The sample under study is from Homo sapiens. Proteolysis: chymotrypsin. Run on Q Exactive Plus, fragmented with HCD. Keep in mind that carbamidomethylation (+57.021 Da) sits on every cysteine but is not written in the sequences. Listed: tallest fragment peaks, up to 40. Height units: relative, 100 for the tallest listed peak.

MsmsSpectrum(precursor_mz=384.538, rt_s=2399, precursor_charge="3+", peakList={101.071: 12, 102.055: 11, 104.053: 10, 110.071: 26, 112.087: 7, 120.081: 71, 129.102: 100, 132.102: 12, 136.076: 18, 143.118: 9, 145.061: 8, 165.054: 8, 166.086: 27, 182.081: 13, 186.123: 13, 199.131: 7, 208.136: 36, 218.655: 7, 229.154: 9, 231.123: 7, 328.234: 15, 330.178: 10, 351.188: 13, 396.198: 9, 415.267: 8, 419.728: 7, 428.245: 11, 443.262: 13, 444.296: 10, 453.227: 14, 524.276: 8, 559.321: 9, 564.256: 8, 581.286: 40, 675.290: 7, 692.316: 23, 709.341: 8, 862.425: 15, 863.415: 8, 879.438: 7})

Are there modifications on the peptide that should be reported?
No reportable modification.

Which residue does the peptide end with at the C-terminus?
It is phenylalanine (F).

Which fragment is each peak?
166.086	y1+
453.227	y3+
581.286	y4+
709.341	y5+
879.438	y7+
145.061	b2+
330.178	b4+
443.262	b5+
428.245	b8++
564.256	y4-NH3+
692.316	y5-NH3+
862.425	y7-NH3+
524.276	y9-NH3++
419.728	b8-NH3++
415.267	a5+
186.123	GK internal
101.071	imm(Q)
104.053	imm(M)
112.087	imm(R-NH3)
120.081	imm(F)

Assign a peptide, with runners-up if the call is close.
SGKGLQQRMF - 99%

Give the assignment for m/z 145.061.
The peak at m/z 145.061 is b2+: the first 2 residues (SG), charge 1+.